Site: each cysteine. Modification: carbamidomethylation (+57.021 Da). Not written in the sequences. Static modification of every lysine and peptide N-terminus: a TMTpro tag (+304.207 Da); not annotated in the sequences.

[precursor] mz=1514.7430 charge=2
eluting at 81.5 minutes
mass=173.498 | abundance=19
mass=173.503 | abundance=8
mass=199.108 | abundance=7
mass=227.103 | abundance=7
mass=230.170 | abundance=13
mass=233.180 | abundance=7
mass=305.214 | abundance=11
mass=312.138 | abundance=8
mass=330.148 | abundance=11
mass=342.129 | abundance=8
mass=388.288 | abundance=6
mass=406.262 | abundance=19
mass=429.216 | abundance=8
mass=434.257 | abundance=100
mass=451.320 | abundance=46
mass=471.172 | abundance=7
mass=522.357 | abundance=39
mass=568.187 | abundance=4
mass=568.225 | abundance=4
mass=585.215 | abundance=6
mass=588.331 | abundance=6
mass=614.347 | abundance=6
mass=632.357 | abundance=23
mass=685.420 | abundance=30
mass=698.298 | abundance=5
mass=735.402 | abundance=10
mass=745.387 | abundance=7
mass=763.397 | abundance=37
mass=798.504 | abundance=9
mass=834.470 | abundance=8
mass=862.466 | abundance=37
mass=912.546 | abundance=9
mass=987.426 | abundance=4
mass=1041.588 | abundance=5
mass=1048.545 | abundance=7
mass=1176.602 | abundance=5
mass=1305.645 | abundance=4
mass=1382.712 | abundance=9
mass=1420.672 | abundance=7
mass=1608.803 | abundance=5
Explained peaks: 199.108 (PT internal), 227.103 (PE internal), 305.214 (intact tag), 312.138 (PTM-H2O internal), 330.148 (PTM internal), 342.129 (EDP internal), 406.262 (a1), 429.216 (PTMV internal), 434.257 (b1), 451.320 (y1), 471.172 (EDPE internal), 522.357 (y2), 568.225 (PEPED internal), 585.215 (PEDEN internal), 614.347 (b3-H2O), 632.357 (b3), 685.420 (y3), 698.298 (PEDENL internal), 735.402 (a4), 745.387 (b4-H2O), 763.397 (b4), 798.504 (y4), 834.470 (a5), 862.466 (b5), 912.546 (y5), 1041.588 (y6), 1048.545 (b6), 1176.602 (b7), 1305.645 (b8), 1382.712 (y9), 1420.672 (b9), 1608.803 (y11)
ID: EPTMVWQEDPEPEDENLYAK, almost certain
Chemical formula: C122[13C]14H204N26[15N]4O45S
Precursor mass error: +1.5 ppm
Bonds covered: 15 of 19
Measured neutral mass: 3027.471 Da
Order not fixed by the main ion series: P2-T3, P10-E11, P12-D14

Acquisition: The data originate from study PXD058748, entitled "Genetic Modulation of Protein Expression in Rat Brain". The specimen is from Rattus norvegicus. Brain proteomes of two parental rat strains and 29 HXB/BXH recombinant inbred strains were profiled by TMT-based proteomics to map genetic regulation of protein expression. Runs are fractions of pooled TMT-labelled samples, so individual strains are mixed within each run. Sample conditions: material: whole brain. The proteins were cleaved with trypsin. Spectra from Orbitrap Fusion, fragmentation method HCD.